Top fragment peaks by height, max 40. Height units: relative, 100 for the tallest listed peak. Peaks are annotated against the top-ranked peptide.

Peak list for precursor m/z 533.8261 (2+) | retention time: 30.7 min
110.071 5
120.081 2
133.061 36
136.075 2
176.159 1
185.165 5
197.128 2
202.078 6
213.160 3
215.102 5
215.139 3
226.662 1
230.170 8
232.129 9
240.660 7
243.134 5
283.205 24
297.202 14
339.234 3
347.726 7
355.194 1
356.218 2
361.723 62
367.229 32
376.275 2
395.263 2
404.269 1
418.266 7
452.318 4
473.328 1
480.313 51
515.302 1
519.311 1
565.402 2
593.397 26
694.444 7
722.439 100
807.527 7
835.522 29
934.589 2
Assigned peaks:
- 133.061: y1 +N
- 232.129: y2 +V
- 367.229: b1 +[TMT6plex]-H
- 480.313: b2 +L
- 593.397: b3 +I
- 722.439: b4 +E
- 361.723: b4++
- 835.522: b5 +L
- 418.266: b5++
- 934.589: b6 +V
- 215.102: y2-NH3
- 339.234: a1
- 452.318: a2
- 565.402: a3
- 694.444: a4
- 807.527: a5
- 185.165: internal LV-CO
- 213.160: internal LV
- 215.139: internal IE-CO
- 243.134: internal IE
- 356.218: internal LIE
- 110.071: imm(H)
- 230.170: intact tag
Peptide call: [TMT6plex]-HLIELVN (confidence 0.99)
Modified residues: a TMT 6/10/11-plex tag on the N-terminus; Calculated mass: 1065.6385 Da; Measured neutral mass: 1065.638 Da; Termini: one end was not made by the enzyme; Residues the ladder does not order: none

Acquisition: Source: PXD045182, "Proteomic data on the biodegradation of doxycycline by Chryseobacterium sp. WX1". Organism of origin: Chryseobacterium sp. P567. Proteolysis: trypsin. Which instrument and fragmentation? Orbitrap Exploris 480 and HCD.